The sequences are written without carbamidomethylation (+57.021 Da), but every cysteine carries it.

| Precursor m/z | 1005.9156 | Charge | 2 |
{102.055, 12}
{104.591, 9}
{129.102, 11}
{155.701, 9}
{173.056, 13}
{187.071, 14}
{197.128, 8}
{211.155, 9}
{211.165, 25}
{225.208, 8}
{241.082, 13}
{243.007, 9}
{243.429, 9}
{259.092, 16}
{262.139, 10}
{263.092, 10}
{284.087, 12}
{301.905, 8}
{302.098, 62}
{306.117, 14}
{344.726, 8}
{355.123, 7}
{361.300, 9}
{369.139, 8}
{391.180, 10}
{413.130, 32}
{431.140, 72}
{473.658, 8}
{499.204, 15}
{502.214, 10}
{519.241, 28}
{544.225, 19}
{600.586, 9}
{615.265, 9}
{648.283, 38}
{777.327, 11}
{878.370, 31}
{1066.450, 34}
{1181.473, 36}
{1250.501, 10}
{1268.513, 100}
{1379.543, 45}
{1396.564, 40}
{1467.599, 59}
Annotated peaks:
y2 +DK 262.139
y3 +E 391.180
y4 +Q 519.241
y5 +E 648.283
y6 +E 777.327
y7 +T 878.370
y9 +TS 1066.450
y10 +D 1181.473
y11 +S 1268.513
y12 +Q 1396.564
y13 +A 1467.599
b2 +DG 173.056
b3 +E 302.098
b4 +E 431.140
b5 +L 544.225
b6 +A 615.265
y1-H2O 129.102
y4-NH3 502.214
y11-H2O 1250.501
y12-NH3 1379.543
b3-H2O 284.087
b4-H2O 413.130
internal-GE 187.071
internal-EE-H2O 241.082
internal-EE 259.092
immonium E 102.055
Ranking:
#1 DGEELAQSDTSTEEQEDK - 99%
Formula: C78H123N21O41 | Calculated monoisotopic mass: 2009.8185 Da | Matched intensity: 80% | Bond coverage: 14 of 17 | Taxon: Homo sapiens | Neutral mass: 2009.817 Da

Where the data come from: This one is from Homo sapiens. Peptides were fragmented with HCD.